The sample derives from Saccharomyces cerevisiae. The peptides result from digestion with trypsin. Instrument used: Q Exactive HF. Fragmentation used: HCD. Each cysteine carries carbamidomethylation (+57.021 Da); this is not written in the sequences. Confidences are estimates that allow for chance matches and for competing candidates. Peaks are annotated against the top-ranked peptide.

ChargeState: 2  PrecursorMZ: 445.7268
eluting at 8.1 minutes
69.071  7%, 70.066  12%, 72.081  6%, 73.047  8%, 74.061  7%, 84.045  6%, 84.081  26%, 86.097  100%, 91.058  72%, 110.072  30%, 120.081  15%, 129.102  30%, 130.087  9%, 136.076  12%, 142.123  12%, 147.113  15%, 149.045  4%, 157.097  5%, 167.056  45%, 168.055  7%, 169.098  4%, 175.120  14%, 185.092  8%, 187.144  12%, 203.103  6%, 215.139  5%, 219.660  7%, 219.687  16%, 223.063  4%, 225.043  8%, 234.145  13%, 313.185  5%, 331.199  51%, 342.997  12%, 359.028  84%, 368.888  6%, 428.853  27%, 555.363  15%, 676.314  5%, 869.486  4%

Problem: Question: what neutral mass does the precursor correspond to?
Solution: 889.439 Da, where the mass equals 2 times (m/z − 1.00728).

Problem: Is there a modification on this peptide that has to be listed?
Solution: The answer is no.

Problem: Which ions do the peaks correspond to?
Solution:
147.113 → y_1
234.145 → y_2
331.199 → y_3
676.314 → y_6
215.139 → b_2
129.102 → y_1-H2O
130.087 → y_1-NH3
313.185 → y_3-H2O
187.144 → a_2
70.066 → P immonium
74.061 → T immonium
84.045 → E-H2O immonium
84.081 → K-NH3 immonium
86.097 → L/I immonium

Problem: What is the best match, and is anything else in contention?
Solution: ITTEDPSK 98%